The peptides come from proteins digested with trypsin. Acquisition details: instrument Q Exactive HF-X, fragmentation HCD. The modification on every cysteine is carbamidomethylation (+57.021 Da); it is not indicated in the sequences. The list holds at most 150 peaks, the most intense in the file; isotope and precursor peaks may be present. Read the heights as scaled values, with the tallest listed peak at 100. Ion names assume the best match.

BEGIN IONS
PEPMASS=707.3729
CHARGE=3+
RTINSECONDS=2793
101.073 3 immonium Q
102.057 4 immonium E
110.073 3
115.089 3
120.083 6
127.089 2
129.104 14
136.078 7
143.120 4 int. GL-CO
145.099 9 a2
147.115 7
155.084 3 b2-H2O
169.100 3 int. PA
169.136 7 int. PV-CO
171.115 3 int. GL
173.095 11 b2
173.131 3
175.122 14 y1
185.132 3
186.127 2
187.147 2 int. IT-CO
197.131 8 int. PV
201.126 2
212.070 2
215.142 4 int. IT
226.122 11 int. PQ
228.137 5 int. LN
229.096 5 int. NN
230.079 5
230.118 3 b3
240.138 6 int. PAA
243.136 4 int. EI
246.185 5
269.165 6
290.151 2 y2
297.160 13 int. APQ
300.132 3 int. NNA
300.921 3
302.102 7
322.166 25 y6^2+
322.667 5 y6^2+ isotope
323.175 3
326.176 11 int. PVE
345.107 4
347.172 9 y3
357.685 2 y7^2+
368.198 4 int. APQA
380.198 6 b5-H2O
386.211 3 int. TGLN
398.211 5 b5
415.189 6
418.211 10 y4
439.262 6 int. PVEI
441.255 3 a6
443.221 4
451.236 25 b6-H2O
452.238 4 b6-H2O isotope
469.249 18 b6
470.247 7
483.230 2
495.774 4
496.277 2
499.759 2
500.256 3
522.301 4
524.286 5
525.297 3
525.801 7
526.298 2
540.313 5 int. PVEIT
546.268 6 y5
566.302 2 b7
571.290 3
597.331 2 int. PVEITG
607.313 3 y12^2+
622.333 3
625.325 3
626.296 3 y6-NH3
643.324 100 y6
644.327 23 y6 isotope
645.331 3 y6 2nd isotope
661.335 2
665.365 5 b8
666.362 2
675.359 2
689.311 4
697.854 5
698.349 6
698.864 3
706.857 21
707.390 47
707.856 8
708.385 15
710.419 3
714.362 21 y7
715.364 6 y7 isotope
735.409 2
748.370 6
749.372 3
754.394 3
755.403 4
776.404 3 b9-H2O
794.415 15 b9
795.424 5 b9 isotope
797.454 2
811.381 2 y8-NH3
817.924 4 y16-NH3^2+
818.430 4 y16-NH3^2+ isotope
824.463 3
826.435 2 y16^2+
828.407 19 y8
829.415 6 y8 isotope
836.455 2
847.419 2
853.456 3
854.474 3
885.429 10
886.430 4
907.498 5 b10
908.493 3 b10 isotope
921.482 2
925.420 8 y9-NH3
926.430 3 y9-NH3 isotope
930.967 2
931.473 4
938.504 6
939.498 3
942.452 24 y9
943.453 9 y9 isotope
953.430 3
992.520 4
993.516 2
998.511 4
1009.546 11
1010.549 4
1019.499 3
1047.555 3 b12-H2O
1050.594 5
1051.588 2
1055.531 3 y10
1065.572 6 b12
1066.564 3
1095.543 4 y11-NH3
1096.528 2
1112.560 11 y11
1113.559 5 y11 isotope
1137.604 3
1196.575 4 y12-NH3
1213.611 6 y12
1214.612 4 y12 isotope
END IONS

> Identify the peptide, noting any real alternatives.
1. TAGPAAPVEITGLNNAPQAGDR: very high, 99%

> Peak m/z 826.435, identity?
m/z 826.435 is labelled y16^2+, which refers to the last 16 residues (PVEITGLNNAPQAGDR), charge 2+.

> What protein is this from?
Translation initiation factor IF-2 (infB, A0A5F0MBC6, Carnobacterium divergens), residues 535 to 556 (shared; other genes: 1).